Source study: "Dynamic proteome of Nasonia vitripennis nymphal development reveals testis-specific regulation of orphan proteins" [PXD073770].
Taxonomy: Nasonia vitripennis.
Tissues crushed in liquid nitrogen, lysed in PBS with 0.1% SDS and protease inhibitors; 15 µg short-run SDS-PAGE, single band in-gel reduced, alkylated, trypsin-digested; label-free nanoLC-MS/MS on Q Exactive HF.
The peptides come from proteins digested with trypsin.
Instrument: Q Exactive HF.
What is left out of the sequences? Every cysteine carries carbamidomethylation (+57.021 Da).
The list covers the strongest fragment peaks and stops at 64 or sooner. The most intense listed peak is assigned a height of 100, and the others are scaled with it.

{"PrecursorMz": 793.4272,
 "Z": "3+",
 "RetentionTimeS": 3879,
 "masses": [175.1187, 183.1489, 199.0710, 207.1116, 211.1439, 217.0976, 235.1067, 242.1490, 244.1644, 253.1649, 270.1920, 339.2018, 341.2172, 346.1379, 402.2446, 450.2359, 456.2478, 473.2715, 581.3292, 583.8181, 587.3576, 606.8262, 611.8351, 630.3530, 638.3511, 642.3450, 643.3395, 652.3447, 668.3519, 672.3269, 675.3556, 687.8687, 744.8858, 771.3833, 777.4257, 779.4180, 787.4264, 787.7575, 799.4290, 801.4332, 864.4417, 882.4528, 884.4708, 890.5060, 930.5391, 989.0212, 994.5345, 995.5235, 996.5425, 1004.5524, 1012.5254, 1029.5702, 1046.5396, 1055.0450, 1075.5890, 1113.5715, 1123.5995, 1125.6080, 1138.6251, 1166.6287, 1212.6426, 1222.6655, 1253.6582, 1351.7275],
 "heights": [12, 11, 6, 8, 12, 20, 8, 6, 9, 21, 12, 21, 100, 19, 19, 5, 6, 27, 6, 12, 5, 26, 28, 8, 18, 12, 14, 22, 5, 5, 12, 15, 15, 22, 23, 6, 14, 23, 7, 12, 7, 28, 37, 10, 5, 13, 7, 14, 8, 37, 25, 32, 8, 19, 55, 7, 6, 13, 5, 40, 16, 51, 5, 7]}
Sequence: LRPALTFTEHHANIFLDNLR
ID confidence: 99%
PTMs: none
Chemical formula: C108H168N32O29
Error: -2.4 ppm
Intensity explained: 46%
Species: Nasonia vitripennis
Order not fixed by the main ion series: L1-R2, P3-E9, L16-D17, N18-L19
Interpreted peaks: 175.1187 [y1], 402.2446 [y3], 630.3530 [y5], 777.4257 [y6], 890.5060 [y7], 1004.5524 [y8], 1075.5890 [y9], 1212.6426 [y10], 606.8262 [y10++], 675.3556 [y11++], 1055.0450 [y18++], 270.1920 [b2], 1029.5702 [b9], 1166.6287 [b10], 583.8181 [b10++], 652.3447 [b11++], 687.8687 [b12++], 744.8858 [b13++], 801.4332 [b14++], 989.0212 [b17++], 1046.5396 [y18-NH3++], 253.1649 [b2-NH3], 643.3395 [b11-H2O++], 787.4264 [parent-H2O+++], 787.7575 [parent-NH3+++], 456.2478 [internal-LDNL]